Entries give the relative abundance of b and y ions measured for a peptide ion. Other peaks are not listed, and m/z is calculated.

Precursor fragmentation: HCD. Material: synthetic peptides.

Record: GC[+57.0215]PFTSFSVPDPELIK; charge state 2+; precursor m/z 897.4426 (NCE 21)
147.113 3 y1
218.059 7 b2
260.197 2 y2
315.112 1 b3
373.281 2 y3
462.181 6 b4
563.228 9 b5
599.376 16 y5
650.260 4 b6
788.917 100 y14 2+
797.329 6 b7
811.456 55 y7
884.361 4 b8
910.524 11 y8
983.429 12 b9
997.556 22 y9
1144.625 13 y10
1195.509 3 b11
1231.657 18 y11
1332.705 13 y12
1479.773 2 y13
1576.826 8 y14
1647.772 2 b15

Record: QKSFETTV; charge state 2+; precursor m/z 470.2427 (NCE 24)
118.086 73 y1
219.134 100 y2
257.161 3 b2
310.656 1 b5 2+
320.182 17 y3
344.193 3 b3
361.179 9 b6 2+
411.703 28 b7 2+
449.224 6 y4
491.261 3 b4
596.293 2 y5
620.304 16 b5
683.325 5 y6
721.352 43 b6
811.420 8 y7
822.399 49 b7

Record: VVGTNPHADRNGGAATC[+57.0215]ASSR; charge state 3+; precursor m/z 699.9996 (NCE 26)
199.144 16 b2
357.213 4 b4
471.256 8 b5
604.283 8 y12 2+
661.797 8 y13 2+
673.832 8 b14 2+
697.315 16 y14 2+
765.845 12 y15 2+
814.371 92 y16 2+
871.393 20 y17 2+
921.917 4 y18 2+
950.427 100 y19 2+
999.962 12 y20 2+

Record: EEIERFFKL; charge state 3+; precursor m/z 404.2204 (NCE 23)
132.102 5 y1
259.092 2 b2
260.197 4 y2
355.721 31 y5 2+
407.265 3 y3
420.242 100 y6 2+
476.784 76 y7 2+
540.280 3 b8 2+
541.306 8 y8 2+
554.334 4 y4
804.389 2 b6
839.477 2 y6

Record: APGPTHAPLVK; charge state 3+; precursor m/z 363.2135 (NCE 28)
147.113 37 y1
169.097 11 b2
228.663 17 y4 2+
246.181 21 y2
264.181 3 y5 2+
281.143 30 b6 2+
332.711 13 y6 2+
359.265 6 y3
365.188 6 b8 2+
383.235 8 y7 2+
431.761 32 y8 2+
456.318 63 y4
460.272 100 y9 2+
508.798 54 y10 2+
527.355 29 y5
561.278 22 b6
632.315 2 b7
664.414 14 y6
765.462 10 y7
842.452 3 b9
862.515 3 y8
919.536 6 y9